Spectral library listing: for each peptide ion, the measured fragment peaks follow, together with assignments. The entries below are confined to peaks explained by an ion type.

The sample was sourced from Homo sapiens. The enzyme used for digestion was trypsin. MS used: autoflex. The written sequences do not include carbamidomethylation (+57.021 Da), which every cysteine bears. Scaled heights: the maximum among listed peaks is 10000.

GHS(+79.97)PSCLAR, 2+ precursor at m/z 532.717
195.089 | 607 <b2>
264.107 | 865 <b3-H3PO4>
362.086 | 916 <b3>
455.222 | 797 <y8-H3PO4++>
483.730 | 3401 <parent-H3PO4++>
504.207 | 641 <y8++>
504.708 | 803 <y8++ iso1>
606.294 | 1203 <y5>
685.339 | 394 <y6-H2O>
703.353 | 10000 <y6>
706.205 | 378 <b6>
772.375 | 3145 <y7-H3PO4>
870.348 | 2133 <y7>
Confidence: 99%